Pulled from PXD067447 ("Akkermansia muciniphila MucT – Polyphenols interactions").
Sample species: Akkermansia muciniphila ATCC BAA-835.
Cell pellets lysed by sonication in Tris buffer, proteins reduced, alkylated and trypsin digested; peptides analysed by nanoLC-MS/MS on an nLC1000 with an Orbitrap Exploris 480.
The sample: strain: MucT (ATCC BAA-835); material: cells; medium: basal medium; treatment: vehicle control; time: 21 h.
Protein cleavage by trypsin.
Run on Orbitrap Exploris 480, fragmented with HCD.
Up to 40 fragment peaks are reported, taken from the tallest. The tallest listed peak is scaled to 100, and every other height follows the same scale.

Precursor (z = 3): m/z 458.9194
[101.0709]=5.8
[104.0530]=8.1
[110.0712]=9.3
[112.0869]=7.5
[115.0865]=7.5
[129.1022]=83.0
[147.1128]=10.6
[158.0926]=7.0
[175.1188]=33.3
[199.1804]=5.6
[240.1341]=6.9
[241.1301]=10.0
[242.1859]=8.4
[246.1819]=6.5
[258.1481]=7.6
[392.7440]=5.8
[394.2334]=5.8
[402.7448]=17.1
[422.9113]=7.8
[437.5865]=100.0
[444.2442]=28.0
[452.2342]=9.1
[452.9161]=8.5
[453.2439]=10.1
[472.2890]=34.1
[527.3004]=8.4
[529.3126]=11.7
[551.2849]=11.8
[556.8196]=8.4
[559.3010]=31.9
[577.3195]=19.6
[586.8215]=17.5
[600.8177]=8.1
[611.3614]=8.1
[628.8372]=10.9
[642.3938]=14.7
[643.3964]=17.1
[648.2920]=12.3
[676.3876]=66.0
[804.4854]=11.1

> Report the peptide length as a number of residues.
11 residues in total.

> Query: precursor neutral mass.
Mass (neutral) 1373.736 Da, computed as (m/z − 1.00728) × 3.

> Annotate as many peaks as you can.
175.1188: y1, 472.2890: y4, 392.7440: y7++, 559.3010: y9++, 648.2920: b5, 452.2342: b7++, 551.2849: b9++, 600.8177: b10++, 158.0926: y1-NH3, 611.3614: y5-NH3, 527.3004: y9-CH4SO++, 628.8372: y10-NH3++, 241.1301: b2-NH3, 437.5865: p-CH4SO+++, 452.9161: p-H2O+++, 453.2439: p-NH3+++, 104.0530: Imm-M, 112.0869: Imm-R-NH3

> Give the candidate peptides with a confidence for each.
1. TRWM[Oxidation]GVRPTVR: 99%

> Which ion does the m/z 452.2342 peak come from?
For m/z 452.2342, the assignment is b7++: the first 7 residues (TRWMGVR), charge 2+.

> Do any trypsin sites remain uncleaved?
1 in total, after R2.